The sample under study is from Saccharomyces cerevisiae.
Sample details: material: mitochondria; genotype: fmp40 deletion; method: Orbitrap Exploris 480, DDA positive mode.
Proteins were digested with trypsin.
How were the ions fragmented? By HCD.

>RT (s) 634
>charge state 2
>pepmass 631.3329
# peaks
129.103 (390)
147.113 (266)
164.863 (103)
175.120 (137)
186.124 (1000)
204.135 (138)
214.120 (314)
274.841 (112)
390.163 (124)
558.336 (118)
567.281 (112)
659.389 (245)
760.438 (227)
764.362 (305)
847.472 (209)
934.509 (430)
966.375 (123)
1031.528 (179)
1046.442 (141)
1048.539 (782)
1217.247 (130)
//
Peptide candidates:
1. NVNSSTTVVNAR, almost certain
Modified residues: none
Share of listed intensity explained: 67%
Bonds covered: 7 of 11
Neutral mass: 1260.651 Da
Labelled peaks: 175.120 [y1], 558.336 [y5], 659.389 [y6], 760.438 [y7], 847.472 [y8], 934.509 [y9], 1048.539 [y10], 214.120 [b2], 1031.528 [y10-NH3], 186.124 [a2], 390.163 [internal-NSST]